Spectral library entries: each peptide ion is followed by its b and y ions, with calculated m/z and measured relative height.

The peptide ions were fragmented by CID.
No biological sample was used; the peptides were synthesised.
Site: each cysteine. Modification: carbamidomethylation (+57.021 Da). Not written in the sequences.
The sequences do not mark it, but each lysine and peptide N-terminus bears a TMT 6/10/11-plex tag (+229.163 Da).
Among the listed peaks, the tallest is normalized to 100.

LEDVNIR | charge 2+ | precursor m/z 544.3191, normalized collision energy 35
(175.1190 8) y1
(288.2030 3) y2
(343.2543 7) b1
(402.2459 3) y3
(472.2969 14) b2
(501.3144 93) y4
(587.3238 100) b3
(616.3413 11) y5
(686.3922 8) b4
(745.3839 9) y6
(800.4351 25) b5
(913.5192 13) b6

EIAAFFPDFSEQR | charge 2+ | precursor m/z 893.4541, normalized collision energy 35
(303.1775 11) y2
(359.2128 25) b1
(472.2969 22) b2
(519.2521 3) y4
(543.3340 31) b3
(586.7722 3) y9^2+
(614.3711 42) b4
(666.3206 100) y5
(761.4395 56) b5
(781.3475 3) y6
(878.4003 33) y7
(908.5079 41) b6
(1025.4686 28) y8
(1120.5876 56) b8
(1172.5371 27) y9
(1243.5742 24) y10
(1267.6560 4) b9
(1314.6113 28) y11
(1354.6881 2) b10
(1427.6954 18) y12
(1483.7307 12) b11
(1611.7892 4) b12

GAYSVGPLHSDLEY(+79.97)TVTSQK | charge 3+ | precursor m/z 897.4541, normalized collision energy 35
(287.1917 2) b1
(358.2288 6) b2
(376.2757 43) y1
(504.3343 26) y2
(521.2921 10) b3
(556.3085 29) b9^2+
(568.2835 3) y7^2+
(591.3663 51) y3
(599.8245 24) b10^2+
(608.3242 28) b4
(657.3380 90) b11^2+
(689.3469 12) y9^2+
(692.4140 100) y4
(707.3926 32) b5
(713.8801 37) b12^2+
(746.8604 10) y10^2+
(764.4140 36) b6
(778.4013 83) b13^2+
(790.3763 14) y11^2+
(791.4824 34) y5
(858.9058 78) y12^2+
(861.4668 21) b7
(892.5301 2) y6
(899.9161 8) b14^2+
(915.4478 7) y13^2+
(950.4400 32) b15^2+
(963.9742 16) y14^2+
(974.5508 44) b8
(992.4849 40) y15^2+
(999.9742 41) b16^2+
(1042.0192 48) y16^2+
(1050.4980 12) b17^2+
(1085.5352 19) y17^2+
(1094.0140 6) b18^2+
(1111.6097 19) b9
(1135.5598 28) y7
(1158.0433 14) b19^2+
(1167.0668 10) y18^2+
(1198.6418 6) b10
(1202.5853 7) y19^2+
(1264.6024 11) y8
(1313.6687 6) b11
(1377.6864 20) y9
(1492.7134 10) y10
(1579.7454 10) y11
(1716.8043 1) y12

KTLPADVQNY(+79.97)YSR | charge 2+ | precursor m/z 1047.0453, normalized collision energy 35
(425.2143 3) y3
(505.2106 1) y7^2+
(542.8420 5) b6^2+
(587.4281 29) b1
(592.3762 2) b7^2+
(646.7690 1) y10^2+
(656.4055 2) b8^2+
(668.2440 4) y4
(688.4758 21) b2
(703.3110 2) y11^2+
(713.4269 5) b9^2+
(753.8348 2) y12^2+
(782.2869 4) y5
(801.5599 51) b3
(834.9418 6) b10^2+
(898.6126 5) b4
(910.3455 11) y6
(916.4734 23) b11^2+
(959.9894 14) b12^2+
(969.6497 27) b5
(1009.4139 100) y7
(1084.6766 98) b6
(1124.4408 10) y8
(1183.7451 7) b7
(1195.4779 10) y9
(1292.5308 45) y10
(1311.8037 6) b8
(1405.6147 6) y11
(1425.8466 2) b9
(1506.6625 10) y12
(1831.9396 1) b11
(1918.9716 3) b12

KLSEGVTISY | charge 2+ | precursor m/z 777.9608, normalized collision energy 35
(269.1132 3) y2
(487.3078 10) b5^2+
(536.8420 30) b6^2+
(587.4281 100) b1
(643.9078 62) b8^2+
(687.4238 55) b9^2+
(700.5121 3) b2
(768.3774 10) y7
(787.5442 1) b3
(916.5868 5) b4
(973.6083 3) b5
(1072.6766 12) b6
(1173.7244 6) b7
(1286.8083 2) b8

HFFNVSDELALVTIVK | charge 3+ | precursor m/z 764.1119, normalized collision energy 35
(376.2757 21) y1
(475.3441 100) y2
(588.4282 11) y3
(603.2931 4) b8^2+
(659.8351 4) b9^2+
(689.4759 17) y4
(695.3536 21) b10^2+
(708.9292 4) y11^2+
(751.8957 21) b11^2+
(788.5443 4) y5
(801.4299 40) b12^2+
(851.9537 30) b13^2+
(901.6284 4) y6
(908.4958 21) b14^2+
(958.0300 57) b15^2+

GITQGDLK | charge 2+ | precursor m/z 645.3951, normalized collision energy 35
(287.1917 11) b1
(376.2757 13) y1
(400.2757 15) b2
(489.3598 100) y2
(501.3234 9) b3
(502.3029 1) y7^2+
(604.3867 4) y3
(629.3820 11) b4
(661.4082 13) y4
(686.4034 4) b5
(789.4668 7) y5
(801.4304 99) b6
(890.5145 25) y6
(914.5145 8) b7
(1003.5985 4) y7

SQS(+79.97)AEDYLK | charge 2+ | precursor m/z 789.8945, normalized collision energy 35
(317.2022 8) b1
(376.2757 30) y1
(445.2608 13) b2
(489.3598 13) y2
(612.2592 2) b3
(631.7970 2) y8^2+
(652.4232 100) y3
(683.2963 4) b4
(767.4501 30) y4
(812.3389 15) b5
(896.4927 15) y5
(927.3658 50) b6
(967.5298 61) y6
(1090.4292 9) b7
(1134.5282 4) y7
(1203.5132 17) b8

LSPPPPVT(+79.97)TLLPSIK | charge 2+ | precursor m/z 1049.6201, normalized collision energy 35
(343.2543 2) b1
(376.2757 3) y1
(430.2863 5) b2
(673.4446 10) y4
(689.4014 2) y10^2+
(737.9278 4) y11^2+
(786.5287 16) y5
(834.9806 5) y13^2+
(878.4966 1) y14^2+
(899.6127 2) y6
(917.5658 1) b7
(1000.6604 100) y7
(1425.7955 3) b11
(1474.8484 1) y11
(1571.9011 3) y12
(1668.9539 3) y13
(1755.9860 1) y14

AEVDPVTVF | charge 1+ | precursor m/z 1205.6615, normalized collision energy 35
(430.2499 8) b2
(529.3184 7) b3
(562.3235 1) y5
(644.3453 100) b4
(741.3980 3) b5
(840.4664 17) b6
(941.5141 15) b7
(1040.5825 52) b8